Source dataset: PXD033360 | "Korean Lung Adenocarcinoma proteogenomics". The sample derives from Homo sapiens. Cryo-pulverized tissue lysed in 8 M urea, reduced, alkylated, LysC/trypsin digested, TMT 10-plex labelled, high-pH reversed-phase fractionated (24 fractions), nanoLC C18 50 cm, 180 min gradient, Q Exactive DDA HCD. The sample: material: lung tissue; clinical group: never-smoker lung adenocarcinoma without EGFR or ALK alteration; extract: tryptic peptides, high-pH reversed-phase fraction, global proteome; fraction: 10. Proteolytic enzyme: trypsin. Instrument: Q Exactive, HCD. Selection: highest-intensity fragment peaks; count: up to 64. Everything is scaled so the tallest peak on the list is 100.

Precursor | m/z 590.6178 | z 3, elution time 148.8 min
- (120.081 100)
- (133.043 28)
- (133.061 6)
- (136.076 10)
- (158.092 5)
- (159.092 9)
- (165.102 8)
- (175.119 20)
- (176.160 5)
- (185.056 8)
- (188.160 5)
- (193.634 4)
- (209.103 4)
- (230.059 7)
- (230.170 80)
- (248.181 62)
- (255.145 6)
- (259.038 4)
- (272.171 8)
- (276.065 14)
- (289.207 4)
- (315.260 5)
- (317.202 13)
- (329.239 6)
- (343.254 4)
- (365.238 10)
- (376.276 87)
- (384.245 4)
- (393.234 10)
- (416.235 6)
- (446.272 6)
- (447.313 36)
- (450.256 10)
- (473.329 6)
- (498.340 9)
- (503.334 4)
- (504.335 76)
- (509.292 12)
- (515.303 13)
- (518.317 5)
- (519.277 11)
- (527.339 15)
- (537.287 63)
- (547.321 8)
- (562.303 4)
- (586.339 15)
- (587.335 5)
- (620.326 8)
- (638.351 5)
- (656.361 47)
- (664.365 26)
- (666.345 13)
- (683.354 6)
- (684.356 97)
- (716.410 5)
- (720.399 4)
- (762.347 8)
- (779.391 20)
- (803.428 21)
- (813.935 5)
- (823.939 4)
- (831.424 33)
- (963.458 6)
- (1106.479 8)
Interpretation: (+229.16)-YGSFFC(+57.02)DC(+57.02)GAK(+229.16)
Probability: 99%
Formula: C73[13C]8H118N16[15N]2O22S2
Share of listed intensity explained: 70%
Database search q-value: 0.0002
Measured neutral mass: 1768.832 Da
Identified fragments: [(376.276, "y1"), (447.313, "y2"), (504.335, "y3"), (664.365, "y4"), (779.391, "y5"), (393.234, "b1"), (450.256, "b2"), (537.287, "b3"), (684.356, "b4"), (831.424, "b5"), (1106.479, "b7"), (519.277, "b3-H2O"), (666.345, "b4-H2O"), (365.238, "a1"), (509.292, "a3"), (656.361, "a4"), (803.428, "a5"), (276.065, "C(+57.02)D internal"), (120.081, "Imm-F"), (133.043, "Imm-C(cam)"), (136.076, "Imm-Y"), (230.170, "cleaved tag")]